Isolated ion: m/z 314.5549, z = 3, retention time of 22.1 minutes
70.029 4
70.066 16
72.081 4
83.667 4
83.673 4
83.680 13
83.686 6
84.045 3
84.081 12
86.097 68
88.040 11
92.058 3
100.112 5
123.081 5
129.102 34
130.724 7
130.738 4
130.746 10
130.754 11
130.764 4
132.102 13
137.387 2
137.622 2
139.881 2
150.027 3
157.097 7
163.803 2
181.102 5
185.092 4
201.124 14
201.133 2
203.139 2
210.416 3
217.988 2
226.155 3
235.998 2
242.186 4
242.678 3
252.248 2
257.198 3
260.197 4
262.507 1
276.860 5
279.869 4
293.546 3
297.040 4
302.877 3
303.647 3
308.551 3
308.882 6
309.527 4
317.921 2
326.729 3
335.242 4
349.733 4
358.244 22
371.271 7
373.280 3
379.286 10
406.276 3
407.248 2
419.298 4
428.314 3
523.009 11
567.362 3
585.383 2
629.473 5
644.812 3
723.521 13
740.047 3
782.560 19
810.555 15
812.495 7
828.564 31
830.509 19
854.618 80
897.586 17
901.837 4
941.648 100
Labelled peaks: y1 (132.102), y2 (260.197), y3 (373.280), y5 (629.473), y6++ (379.286), y7 (854.618), b2 (185.092), b3++ (157.097), b7 (810.555), y2-H2O (242.186), y4-NH3++ (242.678), y7-NH3++ (419.298), a7 (782.560), precursor-H2O+++ (308.551), precursor-NH3+++ (308.882), precursor (941.648), internal PKKKIK (723.521), Imm-P (70.066), Imm-K-NH3 (84.081), Imm-L/I (86.097)
Leading candidate: SPKKKIKL, probability 0.99
Modifications: none | Chemical formula: C44H84N12O10 | Theoretical neutral mass: 940.6433 Da | Mass error: -0.5 ppm | Matched intensity: 52% | Cleavages seen: 6 of 7 | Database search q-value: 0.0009 | Protein: ATP-dependent RNA helicase DDX24 (DDX24, Q9GZR7) | Taxon: Homo sapiens | Precursor neutral mass: 940.643 Da | Order not fixed by the main ion series: none

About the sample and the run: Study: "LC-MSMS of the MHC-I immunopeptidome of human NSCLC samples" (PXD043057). The sample under study is from Homo sapiens. The sample: material: lung tumor tissue; clinical group: non-small cell lung carcinoma; extract: MHC class I immunoprecipitation (W6/32), eluted peptides. Enzyme: none (no digestion step). The mass spectrometer was orbitrap.